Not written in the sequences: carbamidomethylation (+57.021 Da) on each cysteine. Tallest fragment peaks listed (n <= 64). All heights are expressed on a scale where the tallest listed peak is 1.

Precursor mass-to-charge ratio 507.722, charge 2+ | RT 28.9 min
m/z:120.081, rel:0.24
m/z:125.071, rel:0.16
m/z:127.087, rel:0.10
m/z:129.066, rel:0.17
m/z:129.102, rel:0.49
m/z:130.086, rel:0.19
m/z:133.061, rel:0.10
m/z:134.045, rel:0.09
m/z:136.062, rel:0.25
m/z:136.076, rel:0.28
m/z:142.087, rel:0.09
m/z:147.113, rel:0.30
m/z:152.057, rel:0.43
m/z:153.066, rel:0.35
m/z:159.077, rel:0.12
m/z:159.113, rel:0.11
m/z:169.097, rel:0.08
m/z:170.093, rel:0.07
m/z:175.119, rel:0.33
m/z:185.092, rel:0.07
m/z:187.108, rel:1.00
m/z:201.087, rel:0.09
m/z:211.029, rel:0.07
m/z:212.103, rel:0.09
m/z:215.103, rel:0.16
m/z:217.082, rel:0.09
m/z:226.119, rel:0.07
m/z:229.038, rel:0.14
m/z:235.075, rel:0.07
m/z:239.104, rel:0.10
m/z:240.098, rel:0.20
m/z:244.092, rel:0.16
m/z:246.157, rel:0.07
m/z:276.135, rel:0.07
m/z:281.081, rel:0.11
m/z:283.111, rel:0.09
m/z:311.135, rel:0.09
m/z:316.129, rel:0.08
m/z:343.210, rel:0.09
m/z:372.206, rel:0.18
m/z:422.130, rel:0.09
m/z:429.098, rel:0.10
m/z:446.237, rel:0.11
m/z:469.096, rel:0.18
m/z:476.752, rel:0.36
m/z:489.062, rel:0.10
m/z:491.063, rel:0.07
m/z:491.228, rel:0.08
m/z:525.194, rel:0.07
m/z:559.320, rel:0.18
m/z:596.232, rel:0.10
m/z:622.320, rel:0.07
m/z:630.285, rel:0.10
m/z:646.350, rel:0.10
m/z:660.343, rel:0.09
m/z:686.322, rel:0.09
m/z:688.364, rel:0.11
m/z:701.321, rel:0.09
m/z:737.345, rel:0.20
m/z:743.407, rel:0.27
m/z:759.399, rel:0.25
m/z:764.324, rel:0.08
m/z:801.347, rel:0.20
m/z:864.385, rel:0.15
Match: EHEEAVSVD 45%
Neutral mass: 1013.429 Da
Peaks accounted for: y1 134.05; b4 525.19; b5 596.23; y2-H2O 215.10; b7-H2O 764.32

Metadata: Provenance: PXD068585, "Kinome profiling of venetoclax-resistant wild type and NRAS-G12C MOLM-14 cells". Source species: Homo sapiens. Cell lysates (1 mg protein) enriched on multiplexed kinase inhibitor beads, eluted, reduced/alkylated, trypsin digested, C18 desalted; 120-min C18 nanoLC gradient, Orbitrap DDA (HCD, 20 dependent scans). Sample details: strain: MOLM-14; material: cells; genotype: NRAS G12C; extract: multiplexed kinase inhibitor bead enrichment. The proteins were cleaved with trypsin. The peptide ions were fragmented by HCD; the mass spectrometer was Q Exactive HF.